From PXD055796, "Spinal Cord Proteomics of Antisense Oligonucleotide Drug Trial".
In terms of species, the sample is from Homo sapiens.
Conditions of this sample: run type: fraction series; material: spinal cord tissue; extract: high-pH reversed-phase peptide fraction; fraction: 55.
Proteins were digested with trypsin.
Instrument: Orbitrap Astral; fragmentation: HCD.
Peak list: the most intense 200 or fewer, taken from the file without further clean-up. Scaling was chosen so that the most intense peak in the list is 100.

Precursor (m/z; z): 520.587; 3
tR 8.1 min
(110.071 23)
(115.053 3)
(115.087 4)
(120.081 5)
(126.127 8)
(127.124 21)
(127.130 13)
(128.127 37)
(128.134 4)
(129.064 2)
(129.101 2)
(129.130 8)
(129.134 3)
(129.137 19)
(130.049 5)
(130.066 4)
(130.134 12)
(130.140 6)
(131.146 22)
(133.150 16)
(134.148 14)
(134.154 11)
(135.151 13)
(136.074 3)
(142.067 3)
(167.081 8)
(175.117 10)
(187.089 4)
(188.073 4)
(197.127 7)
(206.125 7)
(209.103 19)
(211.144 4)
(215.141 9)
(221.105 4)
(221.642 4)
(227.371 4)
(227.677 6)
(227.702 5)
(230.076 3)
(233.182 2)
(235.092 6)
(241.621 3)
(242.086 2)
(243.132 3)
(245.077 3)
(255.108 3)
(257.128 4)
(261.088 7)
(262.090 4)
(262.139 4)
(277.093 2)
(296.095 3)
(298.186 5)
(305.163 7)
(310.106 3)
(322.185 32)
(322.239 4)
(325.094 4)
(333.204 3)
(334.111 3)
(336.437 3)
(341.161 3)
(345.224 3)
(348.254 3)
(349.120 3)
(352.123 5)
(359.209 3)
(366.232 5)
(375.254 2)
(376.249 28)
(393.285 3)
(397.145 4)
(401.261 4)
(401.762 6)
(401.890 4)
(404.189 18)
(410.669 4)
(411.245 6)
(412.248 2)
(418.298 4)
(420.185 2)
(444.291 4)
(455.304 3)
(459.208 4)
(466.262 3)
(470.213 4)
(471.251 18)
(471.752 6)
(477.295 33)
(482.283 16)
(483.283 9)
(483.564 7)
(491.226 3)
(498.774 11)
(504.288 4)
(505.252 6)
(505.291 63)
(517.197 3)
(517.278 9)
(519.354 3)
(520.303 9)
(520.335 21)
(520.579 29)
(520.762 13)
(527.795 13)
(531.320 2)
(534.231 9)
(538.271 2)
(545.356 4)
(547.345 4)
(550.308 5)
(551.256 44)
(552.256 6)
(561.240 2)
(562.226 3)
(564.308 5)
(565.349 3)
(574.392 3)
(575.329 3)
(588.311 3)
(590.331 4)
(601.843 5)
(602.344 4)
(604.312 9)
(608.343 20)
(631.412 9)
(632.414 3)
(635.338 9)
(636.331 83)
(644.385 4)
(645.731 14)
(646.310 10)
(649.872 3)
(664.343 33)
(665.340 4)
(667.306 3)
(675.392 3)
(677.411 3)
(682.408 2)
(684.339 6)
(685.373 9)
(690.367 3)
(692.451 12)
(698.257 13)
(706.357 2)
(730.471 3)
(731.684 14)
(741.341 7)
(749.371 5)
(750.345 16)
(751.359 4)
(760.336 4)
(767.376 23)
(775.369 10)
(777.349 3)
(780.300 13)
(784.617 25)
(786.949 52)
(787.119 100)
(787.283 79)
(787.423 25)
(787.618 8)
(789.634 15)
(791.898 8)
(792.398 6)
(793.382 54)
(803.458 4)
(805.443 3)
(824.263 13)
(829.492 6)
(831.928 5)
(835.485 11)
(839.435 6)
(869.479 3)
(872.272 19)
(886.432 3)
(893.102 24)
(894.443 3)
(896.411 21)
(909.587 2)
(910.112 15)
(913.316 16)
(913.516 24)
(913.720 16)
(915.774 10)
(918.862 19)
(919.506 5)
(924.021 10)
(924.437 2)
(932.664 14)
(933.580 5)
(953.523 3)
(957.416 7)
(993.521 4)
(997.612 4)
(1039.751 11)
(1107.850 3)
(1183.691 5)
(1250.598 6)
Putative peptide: (tmtpro)-AEMMELNDRF
Reliability: confident
PTMs: a TMTpro tag on the N-terminus
Intensity explained: 34%
Cleavages seen: 7 of 9
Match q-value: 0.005
Species: Homo sapiens
Neutral mass: 1558.739 Da
Fragment assignments: b3 (636.331), b2 (505.291), y6 (793.382), y4 (551.256), reporter (128.127), y5 (664.343), a2 (477.295), y2 (322.185), b1 (376.249), b4 (767.376), reporter (131.146), reporter (127.124), b5 (896.411), a3 (608.343), reporter (129.137), reporter (133.150), reporter (134.148), reporter (135.151), reporter (127.130), reporter (130.134), reporter (134.154), y6-H2O (775.369), y4-NH3 (534.231), reporter (129.130), reporter (126.127), y2-NH3 (305.163), y4 M+1 (552.256), reporter (130.140), imm(F) (120.081), b4-H2O (749.371), reporter (128.134), a1 (348.254), reporter (129.134), y3-NH3 (420.185)